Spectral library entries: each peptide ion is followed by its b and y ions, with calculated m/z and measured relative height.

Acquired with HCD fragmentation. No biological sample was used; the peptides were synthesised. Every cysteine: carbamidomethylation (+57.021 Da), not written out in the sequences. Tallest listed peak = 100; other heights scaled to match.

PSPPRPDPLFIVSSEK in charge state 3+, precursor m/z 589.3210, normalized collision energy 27
• {147.113, 3} "y1"
• {185.092, 28} "b2"
• {282.145, 13} "b3"
• {363.187, 2} "y3"
• {374.193, 22} "b7++"
• {405.224, 2} "y7++"
• {450.219, 6} "y4"
• {479.261, 4} "b9++"
• {510.292, 2} "y9++"
• {549.288, 9} "y5"
• {552.795, 4} "b10++"
• {609.338, 3} "b11++"
• {662.372, 7} "y6"
• {742.909, 12} "y13++"
• {747.378, 2} "b7"
• {791.435, 100} "y14++"
• {809.440, 10} "y7"
• {834.951, 31} "y15++"
• {957.515, 2} "b9"
• {1019.577, 19} "y9"
• {1104.584, 1} "b10"

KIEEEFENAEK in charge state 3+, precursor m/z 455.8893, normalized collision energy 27
• {147.113, 47} "y1"
• {242.186, 10} "b2"
• {276.155, 16} "y2"
• {295.643, 5} "y5++"
• {347.193, 29} "y3"
• {369.177, 27} "y6++"
• {371.229, 20} "b3"
• {461.235, 86} "y4"
• {500.271, 46} "b4"
• {590.278, 85} "y5"
• {629.314, 100} "b5"
• {737.346, 49} "y6"
• {776.383, 40} "b6"
• {905.425, 6} "b7"

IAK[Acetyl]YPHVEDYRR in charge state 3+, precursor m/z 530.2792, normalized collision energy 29
• {175.119, 6} "y1"
• {185.128, 8} "b2"
• {247.645, 10} "y3++"
• {355.234, 13} "b3"
• {419.214, 1} "y6++"
• {487.744, 8} "y7++"
• {494.283, 6} "y3"
• {518.297, 4} "b4"
• {536.270, 58} "y8++"
• {609.310, 5} "y4"
• {617.802, 44} "y9++"
• {702.855, 78} "y10++"
• {738.373, 100} "y11++"
• {837.421, 1} "y6"
• {1071.533, 1} "y8"
• {1095.547, 2} "b9"

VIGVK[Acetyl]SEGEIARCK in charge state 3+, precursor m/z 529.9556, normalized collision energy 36
• {147.113, 4} "y1"
• {213.160, 22} "b2"
• {270.181, 17} "b3"
• {307.143, 8} "y2"
• {324.187, 3} "y5++"
• {417.219, 6} "y7++"
• {463.245, 12} "y3"
• {481.740, 5} "y8++"
• {525.256, 22} "y9++"
• {534.282, 29} "y4"
• {610.309, 78} "y10++"
• {647.366, 26} "y5"
• {659.843, 9} "y11++"
• {688.354, 70} "y12++"
• {744.896, 9} "y13++"
• {776.408, 11} "y6"
• {833.430, 58} "y7"
• {962.472, 38} "y8"
• {1049.504, 100} "y9"
• {1219.610, 19} "y10"

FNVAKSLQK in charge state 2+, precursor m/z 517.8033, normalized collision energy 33
• {147.113, 25} "y1"
• {262.119, 100} "b2"
• {275.171, 8} "y2"
• {302.195, 2} "y5++"
• {337.713, 3} "y6++"
• {361.187, 17} "b3"
• {387.248, 12} "y7++"
• {388.255, 7} "y3"
• {432.224, 5} "b4"
• {444.269, 21} "y8++"
• {475.287, 29} "y4"
• {560.319, 1} "b5"
• {603.382, 25} "y5"
• {647.351, 3} "b6"
• {674.420, 77} "y6"
• {760.435, 3} "b7"
• {773.488, 49} "y7"
• {887.531, 14} "y8"

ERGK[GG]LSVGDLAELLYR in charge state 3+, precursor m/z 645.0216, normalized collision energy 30
• {175.119, 10} "y1"
• {338.182, 15} "y2"
• {349.701, 3} "b5++"
• {393.217, 7} "b6++"
• {439.261, 2} "y7++"
• {442.751, 11} "b7++"
• {451.266, 25} "y3"
• {471.262, 7} "b8++"
• {496.774, 2} "y8++"
• {528.775, 23} "b9++"
• {564.350, 39} "y4"
• {574.819, 1} "y10++"
• {585.310, 20} "b4"
• {620.836, 12} "b11++"
• {685.357, 8} "b12++"
• {693.393, 75} "y5"
• {698.394, 20} "b5"
• {741.899, 4} "b13++"
• {764.430, 100} "y6"
• {785.426, 17} "b6"
• {877.514, 24} "y7"
• {884.495, 12} "b7"
• {941.516, 6} "b8"
• {992.541, 19} "y8"
• {1049.563, 63} "y9"
• {1056.543, 18} "b9"
• {1148.631, 7} "y10"
• {1169.627, 3} "b10"
• {1235.663, 3} "y11"

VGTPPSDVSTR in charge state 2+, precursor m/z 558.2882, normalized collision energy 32
• {157.097, 3} "b2"
• {258.145, 4} "b3"
• {363.199, 1} "y3"
• {381.193, 12} "y7++"
• {429.719, 100} "y8++"
• {462.267, 4} "y4"
• {480.243, 2} "y9++"
• {577.294, 1} "y5"
• {664.326, 5} "y6"
• {761.379, 32} "y7"
• {858.432, 19} "y8"
• {1016.501, 3} "y10"

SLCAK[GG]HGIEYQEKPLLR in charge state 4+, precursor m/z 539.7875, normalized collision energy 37
• {175.119, 15} "y1"
• {201.123, 11} "b2"
• {249.674, 7} "y4++"
• {288.203, 5} "y2"
• {313.721, 3} "y5++"
• {361.154, 3} "b3"
• {401.287, 6} "y3"
• {442.272, 1} "y7++"
• {494.940, 3} "y12+++"
• {498.340, 100} "y4"
• {523.803, 8} "y8++"
• {575.653, 2} "y13+++"
• {588.325, 6} "y9++"
• {599.332, 3} "y14+++"
• {626.435, 20} "y5"
• {644.867, 2} "y10++"
• {652.676, 9} "y15+++"
• {673.377, 10} "y11++"
• {741.907, 17} "y12++"
• {755.477, 23} "y6"
• {862.976, 2} "y13++"
• {883.536, 9} "y7"
• {1046.599, 6} "y8"
• {1175.642, 4} "y9"
• {1288.726, 1} "y10"
• {1345.747, 3} "y11"

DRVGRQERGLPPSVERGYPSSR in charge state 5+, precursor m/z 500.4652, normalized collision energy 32
• {175.119, 6} "y1"
• {223.622, 6} "y4++"
• {292.667, 4} "b5++"
• {333.181, 6} "b8+++"
• {349.183, 3} "y3"
• {352.188, 5} "b9+++"
• {389.883, 6} "b10+++"
• {411.714, 6} "y7++"
• {412.211, 4} "y11+++"
• {421.217, 1} "b7++"
• {422.234, 6} "b11+++"
• {444.562, 10} "y12+++"
• {446.236, 14} "y4"
• {454.585, 2} "b12+++"
• {476.236, 4} "y8++"
• {483.595, 5} "b13+++"
• {501.263, 100} "y14+++"
• {516.618, 4} "b14+++"
• {525.770, 6} "y9++"
• {553.297, 4} "y15+++"
• {559.632, 5} "b15+++"
• {569.286, 14} "y10++"
• {609.299, 4} "y5"
• {617.812, 24} "y11++"
• {638.998, 4} "y17+++"
• {666.339, 12} "y12++"
• {722.881, 1} "y13++"

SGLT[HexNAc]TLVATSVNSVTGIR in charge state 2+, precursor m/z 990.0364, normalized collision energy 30
• {175.119, 6} "y1"
• {258.145, 6} "b3"
• {345.224, 5} "y3"
• {446.272, 9} "y4"
• {545.341, 8} "y5"
• {632.373, 5} "y6"
• {746.416, 18} "y7"
• {845.484, 16} "y8"
• {861.468, 1} "y15++"
• {932.516, 29} "y9"
• {1033.564, 52} "y10"
• {1104.601, 100} "y11"
• {1203.669, 68} "y12"
• {1316.753, 16} "y13"
• {1417.801, 8} "y14"

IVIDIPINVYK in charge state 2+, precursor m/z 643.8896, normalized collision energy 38
• {147.113, 7} "y1"
• {213.160, 100} "b2"
• {310.176, 22} "y2"
• {326.244, 3} "b3"
• {367.216, 6} "y6++"
• {409.245, 10} "y3"
• {441.271, 16} "b4"
• {523.287, 25} "y4"
• {636.372, 4} "y5"
• {733.424, 68} "y6"
• {846.508, 13} "y7"
• {961.535, 13} "y8"
• {1074.619, 14} "y9"
• {1173.688, 2} "y10"

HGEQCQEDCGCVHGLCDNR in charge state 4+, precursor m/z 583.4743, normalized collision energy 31
• {175.119, 5} "y1"
• {195.088, 21} "b2"
• {226.598, 10} "b4++"
• {289.162, 71} "y2"
• {306.613, 29} "b5++"
• {324.130, 24} "b3"
• {370.643, 5} "b6++"
• {404.189, 6} "y3"
• {435.164, 14} "b7++"
• {436.196, 24} "y7++"
• {449.850, 9} "y11+++"
• {452.189, 100} "b4"
• {485.730, 11} "y8++"
• {564.219, 22} "y4"
• {565.745, 15} "y9++"
• {594.256, 64} "y10++"
• {612.219, 48} "b5"
• {674.271, 68} "y11++"
• {677.304, 10} "y5"
• {731.785, 92} "y12++"
• {734.325, 67} "y6"
• {740.278, 29} "b6"
• {796.306, 47} "y13++"
• {860.335, 5} "y14++"
• {869.321, 7} "b7"
• {871.384, 48} "y7"
• {970.452, 8} "y8"
• {984.348, 4} "b8"
• {1130.483, 1} "y9"
• {1187.504, 4} "y10"

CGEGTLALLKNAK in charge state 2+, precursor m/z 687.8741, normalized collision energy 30
• {147.113, 92} "y1"
• {218.059, 84} "b2"
• {218.150, 19} "y2"
• {332.193, 57} "y3"
• {347.102, 100} "b3"
• {404.123, 16} "b4"
• {460.288, 51} "y4"
• {505.171, 11} "b5"
• {573.372, 59} "y5"
• {579.348, 16} "y11++"
• {607.859, 11} "y12++"
• {686.456, 65} "y6"
• {757.493, 97} "y7"
• {802.376, 11} "b8"
• {870.577, 84} "y8"
• {971.625, 32} "y9"
• {1028.646, 97} "y10"
• {1157.689, 32} "y11"
• {1214.710, 14} "y12"